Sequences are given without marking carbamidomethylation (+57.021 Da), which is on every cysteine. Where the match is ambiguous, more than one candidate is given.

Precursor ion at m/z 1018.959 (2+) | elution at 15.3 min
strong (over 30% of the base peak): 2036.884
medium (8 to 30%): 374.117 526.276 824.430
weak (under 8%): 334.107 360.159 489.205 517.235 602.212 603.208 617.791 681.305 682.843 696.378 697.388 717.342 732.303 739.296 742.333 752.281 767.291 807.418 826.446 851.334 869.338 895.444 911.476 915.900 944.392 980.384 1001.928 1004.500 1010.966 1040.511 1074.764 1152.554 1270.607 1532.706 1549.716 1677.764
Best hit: MVEEDYTEESQAVDHVR
Confidence in the match: 90%
Chemical formula: C84H129N23O34S | Theoretical neutral mass: 2035.8793 Da | Matched intensity: 61% | Bonds covered: 9 of 16 | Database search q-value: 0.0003 | Neutral mass: 2035.903 Da | Order taken from the database: M1-E3, T7-E8, A12-V13, D14-R17
Explained peaks: y4 at 526.276, y6 at 696.378, y7 at 824.430, y8 at 911.476, y9 at 1040.511, y11 at 1270.607, y12++ at 717.342, y14 at 1677.764, b3 at 360.159, b4 at 489.205, b6 at 767.291, y7-NH3 at 807.418, a6 at 739.296, precursor at 2036.884

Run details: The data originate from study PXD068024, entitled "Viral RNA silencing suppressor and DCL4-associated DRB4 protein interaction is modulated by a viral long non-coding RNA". The biological material was derived from Nicotiana benthamiana. Sample details: material: leaf; treatment: TurboID-EYFP-p14 (bait); extract: streptavidin enrichment of biotinylated proteins; dose: 200 µM biotin; time: 40 h post-infiltration plus 6 h biotin; method: timsTOF Pro 2, DDA. Digestion enzyme: trypsin.